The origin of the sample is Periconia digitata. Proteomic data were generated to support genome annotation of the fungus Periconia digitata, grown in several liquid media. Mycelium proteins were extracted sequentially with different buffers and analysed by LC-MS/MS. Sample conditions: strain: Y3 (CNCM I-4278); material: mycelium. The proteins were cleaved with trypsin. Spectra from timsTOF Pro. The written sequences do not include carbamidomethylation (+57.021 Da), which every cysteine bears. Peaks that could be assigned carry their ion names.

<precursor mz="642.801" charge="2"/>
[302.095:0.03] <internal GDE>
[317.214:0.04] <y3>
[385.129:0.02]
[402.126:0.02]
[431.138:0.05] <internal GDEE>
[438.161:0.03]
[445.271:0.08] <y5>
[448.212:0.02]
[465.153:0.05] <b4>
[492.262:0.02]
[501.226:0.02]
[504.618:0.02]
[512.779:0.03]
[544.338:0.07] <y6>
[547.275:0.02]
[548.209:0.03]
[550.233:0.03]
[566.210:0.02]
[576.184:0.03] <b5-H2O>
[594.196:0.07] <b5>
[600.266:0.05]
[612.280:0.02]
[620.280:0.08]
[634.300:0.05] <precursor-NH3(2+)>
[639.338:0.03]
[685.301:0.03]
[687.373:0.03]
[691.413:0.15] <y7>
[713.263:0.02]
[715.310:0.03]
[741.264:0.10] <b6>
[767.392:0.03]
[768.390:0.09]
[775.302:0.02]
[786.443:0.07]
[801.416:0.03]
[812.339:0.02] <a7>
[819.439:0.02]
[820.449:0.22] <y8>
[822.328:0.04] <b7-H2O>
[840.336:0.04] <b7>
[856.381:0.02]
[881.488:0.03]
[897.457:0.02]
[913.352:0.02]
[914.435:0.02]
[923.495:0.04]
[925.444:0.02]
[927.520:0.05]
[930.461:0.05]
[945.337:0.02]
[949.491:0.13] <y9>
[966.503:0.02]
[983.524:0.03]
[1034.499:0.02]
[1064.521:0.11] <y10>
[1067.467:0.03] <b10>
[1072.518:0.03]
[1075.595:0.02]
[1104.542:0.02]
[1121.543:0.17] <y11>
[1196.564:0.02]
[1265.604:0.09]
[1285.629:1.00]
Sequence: YGDEEFVGAVAK
Match confidence: 99%
Mods: none | Calculated monoisotopic mass: 1283.6034 Da | Share of listed intensity explained: 38% | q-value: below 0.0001 | From protein: Imidazole glycerol phosphate synthase hisHF (PDIGIT_LOCUS7626, A0A9W4XN40) | Location: 213-224 | Protein's organism: Periconia digitata | Neutral mass: 1283.587 Da